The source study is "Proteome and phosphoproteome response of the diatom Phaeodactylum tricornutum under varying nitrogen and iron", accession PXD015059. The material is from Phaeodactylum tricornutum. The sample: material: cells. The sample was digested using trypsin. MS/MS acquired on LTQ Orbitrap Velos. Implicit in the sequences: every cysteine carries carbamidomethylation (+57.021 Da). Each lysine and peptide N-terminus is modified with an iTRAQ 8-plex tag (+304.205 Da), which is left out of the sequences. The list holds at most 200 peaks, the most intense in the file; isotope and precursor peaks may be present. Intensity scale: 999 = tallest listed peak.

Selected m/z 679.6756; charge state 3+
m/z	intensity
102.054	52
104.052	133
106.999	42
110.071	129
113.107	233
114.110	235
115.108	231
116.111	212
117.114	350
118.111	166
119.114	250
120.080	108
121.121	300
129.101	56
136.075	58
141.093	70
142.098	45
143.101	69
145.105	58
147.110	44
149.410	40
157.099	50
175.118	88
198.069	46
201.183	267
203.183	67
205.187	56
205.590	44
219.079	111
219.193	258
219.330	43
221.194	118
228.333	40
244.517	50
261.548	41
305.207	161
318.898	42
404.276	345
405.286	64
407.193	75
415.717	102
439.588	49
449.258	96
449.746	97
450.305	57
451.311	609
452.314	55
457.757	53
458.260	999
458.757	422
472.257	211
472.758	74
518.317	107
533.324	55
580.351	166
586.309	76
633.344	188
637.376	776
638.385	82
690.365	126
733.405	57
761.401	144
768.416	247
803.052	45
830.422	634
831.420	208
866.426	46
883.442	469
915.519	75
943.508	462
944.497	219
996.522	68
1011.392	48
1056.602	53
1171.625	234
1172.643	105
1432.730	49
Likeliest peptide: VNDGAS(ph)LLDMGEK
Match confidence: 0.99
Modified residues: phosphorylation on S6
Formula: C69[13C]14H142N21[15N]2O31PS
Calculated monoisotopic mass: 2036.0111 Da
Backbone bonds with an ion: 11 of 12
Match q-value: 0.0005
From protein: Uncharacterized protein (PTTT1_LOCUS11819, A0A8J9S1M2)
Protein positions: 533-545
Protein's organism: Phaeodactylum tricornutum
Order not shown by the fragments: S6-L7
Identified fragments:
immonium E: 102.05
immonium M: 104.05
reporter ion: 113.11
reporter ion: 114.11
reporter ion: 115.11
reporter ion: 116.11
reporter ion: 117.11
reporter ion: 118.11
reporter ion: 119.11
reporter ion: 121.12
cleaved tag: 305.21
b1: 404.28
y1: 451.31
y1 isotope: 452.31
b2: 518.32
y2: 580.35
b3: 633.34
y3: 637.38
y3 isotope: 638.39
b4: 690.37
a5: 733.41
b5: 761.40
y4: 768.42
b6-98: 830.42
b6-98 isotope: 831.42
y5: 883.44
b7-98: 943.51
y6: 996.52